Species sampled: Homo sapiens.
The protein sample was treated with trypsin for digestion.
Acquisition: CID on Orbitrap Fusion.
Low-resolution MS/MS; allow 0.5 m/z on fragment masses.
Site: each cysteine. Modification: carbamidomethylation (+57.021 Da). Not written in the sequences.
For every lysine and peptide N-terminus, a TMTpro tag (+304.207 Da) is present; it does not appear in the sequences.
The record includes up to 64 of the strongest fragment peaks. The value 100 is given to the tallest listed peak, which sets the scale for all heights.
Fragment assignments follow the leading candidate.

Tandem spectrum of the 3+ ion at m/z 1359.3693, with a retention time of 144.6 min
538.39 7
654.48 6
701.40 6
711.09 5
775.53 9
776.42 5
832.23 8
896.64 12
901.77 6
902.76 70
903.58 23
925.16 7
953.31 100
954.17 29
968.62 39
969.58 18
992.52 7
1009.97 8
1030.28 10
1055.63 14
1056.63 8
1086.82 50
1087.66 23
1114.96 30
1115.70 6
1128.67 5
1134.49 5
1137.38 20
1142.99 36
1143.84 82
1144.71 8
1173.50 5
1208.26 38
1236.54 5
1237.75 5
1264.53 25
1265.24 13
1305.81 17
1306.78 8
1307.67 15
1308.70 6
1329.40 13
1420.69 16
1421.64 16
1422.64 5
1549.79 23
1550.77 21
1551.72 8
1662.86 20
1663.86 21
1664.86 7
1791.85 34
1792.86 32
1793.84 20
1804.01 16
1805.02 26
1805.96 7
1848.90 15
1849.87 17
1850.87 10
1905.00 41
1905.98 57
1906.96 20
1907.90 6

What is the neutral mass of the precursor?
4075.086 Da, i.e. (m/z − 1.00728) × 3.

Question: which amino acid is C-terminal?
K, that is, lysine.

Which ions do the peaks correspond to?
538.39: y(2), 654.48: b(9) 2+, 701.40: y(3), 775.53: b(11) 2+, 896.64: b(13) 2+, 902.76: y(15) 2+, 925.16: b(14) 2+, 953.31: y(16) 2+, 968.62: y(6), 969.58: y(6) isotope, 992.52: b(6), 1030.28: b(16) 2+, 1055.63: y(7), 1056.63: y(7) isotope, 1086.82: b(17) 2+, 1114.96: y(19) 2+, 1137.38: b(18) 2+, 1142.99: y(20) 2+, 1236.54: b(8), 1264.53: y(22) 2+, 1305.81: y(9), 1306.78: y(9) isotope, 1307.67: b(9), 1308.70: b(9) isotope, 1420.69: b(10), 1421.64: b(10) isotope, 1549.79: b(11), 1550.77: b(11) isotope, 1662.86: b(12), 1663.86: b(12) isotope, 1791.85: b(13), 1792.86: b(13) isotope, 1804.01: y(15), 1848.90: b(14), 1849.87: b(14) isotope, 1905.00: y(16), 1905.98: y(16) isotope

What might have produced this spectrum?
LDDQSEDEALELEGPLITPGSGSIYSSPGLYSK [near certain]

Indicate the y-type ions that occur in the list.
y2, y3, y6, y7, y9, y15, y16, y19, y20 and y22.

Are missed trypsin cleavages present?
No, none.

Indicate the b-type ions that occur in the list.
b6, b8, b9, b10, b11, b12, b13, b14, b16, b17 and b18.